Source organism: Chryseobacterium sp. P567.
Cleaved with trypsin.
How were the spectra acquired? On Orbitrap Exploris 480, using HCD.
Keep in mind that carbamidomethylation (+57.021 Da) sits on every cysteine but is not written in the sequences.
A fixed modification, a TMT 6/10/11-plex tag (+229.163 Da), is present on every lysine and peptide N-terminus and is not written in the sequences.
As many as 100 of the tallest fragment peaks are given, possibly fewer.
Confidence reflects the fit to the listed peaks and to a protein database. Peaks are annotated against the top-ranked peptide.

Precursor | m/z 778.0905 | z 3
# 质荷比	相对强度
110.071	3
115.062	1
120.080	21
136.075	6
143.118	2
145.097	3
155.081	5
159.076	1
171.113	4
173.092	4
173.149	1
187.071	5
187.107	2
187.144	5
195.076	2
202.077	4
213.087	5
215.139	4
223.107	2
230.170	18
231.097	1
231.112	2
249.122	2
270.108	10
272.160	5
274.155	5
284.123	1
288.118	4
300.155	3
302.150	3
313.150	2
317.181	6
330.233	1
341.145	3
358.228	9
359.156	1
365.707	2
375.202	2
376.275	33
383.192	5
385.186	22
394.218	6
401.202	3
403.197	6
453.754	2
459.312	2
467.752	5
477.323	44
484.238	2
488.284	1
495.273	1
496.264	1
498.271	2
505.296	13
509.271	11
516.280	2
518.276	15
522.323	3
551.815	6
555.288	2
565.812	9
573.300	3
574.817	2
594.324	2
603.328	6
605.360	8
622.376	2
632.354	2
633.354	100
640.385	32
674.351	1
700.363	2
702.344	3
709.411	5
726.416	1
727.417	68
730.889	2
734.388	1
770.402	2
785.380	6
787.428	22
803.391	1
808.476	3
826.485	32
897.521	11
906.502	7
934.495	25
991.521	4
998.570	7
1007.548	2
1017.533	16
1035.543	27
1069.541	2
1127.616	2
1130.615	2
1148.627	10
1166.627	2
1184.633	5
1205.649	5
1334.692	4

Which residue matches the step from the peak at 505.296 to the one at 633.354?
The two peaks differ by 128.058; this matches glutamine (Q), residue mass 128.059.

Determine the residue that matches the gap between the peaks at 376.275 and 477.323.
Subtraction gives 101.048, which matches the residue mass of threonine (T) (101.048).

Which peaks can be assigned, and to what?
376.28 is y1, 477.32 is y2, 640.39 is y3, 727.42 is y4, 826.49 is y5, 897.52 is y6, 998.57 is y7, 1127.62 is y8, 1184.63 is y9, 358.23 is b1, 505.30 is b2, 633.35 is b3, 787.43 is b5, 934.50 is b6, 1035.54 is b7, 1148.63 is b8, 1205.65 is b9, 1334.69 is b10, 459.31 is y2-18, 622.38 is y3-18, 709.41 is y4-18, 808.48 is y5-18, 1166.63 is y9-18, 770.40 is b5-17, 1017.53 is b7-18, 1130.62 is b8-18, 330.23 is a1, 605.36 is a3, 906.50 is a6, 1007.55 is a7, 143.12 is internal LG-28, 145.10 is internal TA-28, 155.08 is internal PG, 159.08 is internal GE-28, 171.11 is internal LG, 173.09 is internal TA, 187.07 is internal GE, 187.11 is internal VS, 187.14 is internal TL-28, 213.09 is internal ET-18, 215.14 is internal TL, 231.10 is internal ET, 231.11 is internal FT-18, 249.12 is internal FT, 270.11 is internal GET-18, 272.16 is internal TLG, 288.12 is internal GET, 300.16 is internal LGE, 302.15 is internal PGF, 359.16 is internal GETA, 401.20 is internal TLGE, 403.20 is internal PGFT, 516.28 is internal PGFTL, 573.30 is internal PGFTLG, 120.08 is immonium F, 136.08 is immonium Y, 230.17 is intact tag

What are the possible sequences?
QFQPGFTLGETAVSYTK - 99%

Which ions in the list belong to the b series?
b1, b2, b3, b5, b6, b7, b8, b9 and b10.